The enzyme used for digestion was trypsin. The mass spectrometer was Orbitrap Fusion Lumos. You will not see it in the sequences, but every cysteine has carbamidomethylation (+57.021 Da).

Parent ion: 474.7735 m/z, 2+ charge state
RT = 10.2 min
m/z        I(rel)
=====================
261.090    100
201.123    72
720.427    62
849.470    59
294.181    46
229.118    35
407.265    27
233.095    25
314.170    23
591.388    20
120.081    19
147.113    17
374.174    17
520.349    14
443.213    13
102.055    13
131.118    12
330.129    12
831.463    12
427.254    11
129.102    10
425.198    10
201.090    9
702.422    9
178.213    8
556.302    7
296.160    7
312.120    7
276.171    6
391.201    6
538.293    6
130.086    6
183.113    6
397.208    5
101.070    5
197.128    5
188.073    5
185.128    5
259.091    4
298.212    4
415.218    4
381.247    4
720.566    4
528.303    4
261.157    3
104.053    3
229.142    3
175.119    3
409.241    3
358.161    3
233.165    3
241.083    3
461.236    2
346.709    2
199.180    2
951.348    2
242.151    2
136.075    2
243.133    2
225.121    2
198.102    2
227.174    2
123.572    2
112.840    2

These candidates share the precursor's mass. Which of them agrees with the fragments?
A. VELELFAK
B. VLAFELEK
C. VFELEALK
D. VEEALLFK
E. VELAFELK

The answer is D. The counts of b and y ions that match are 4 for A, 2 for B, 2 for C, 9 for D and 4 for E.

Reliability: 0.99
Annotated peaks: 147.113 (y1), 294.181 (y2), 407.265 (y3), 520.349 (y4), 591.388 (y5), 720.427 (y6), 849.470 (y7), 229.118 (b2), 358.161 (b3), 129.102 (y1-H2O), 130.086 (y1-NH3), 276.171 (y2-H2O), 702.422 (y6-H2O), 831.463 (y7-H2O), 201.123 (a2), 185.128 (internal-AL), 199.180 (internal-LL-CO), 227.174 (internal-LL), 233.165 (internal-LF-CO), 241.083 (internal-EE-H2O), 259.091 (internal-EE), 261.157 (internal-LF), 296.160 (internal-EAL-H2O), 298.212 (internal-ALL), 312.120 (internal-EEA-H2O), 314.170 (internal-EAL), 330.129 (internal-EEA), 427.254 (internal-EALL), 443.213 (internal-EEAL), 102.055 (imm(E)), 120.081 (imm(F))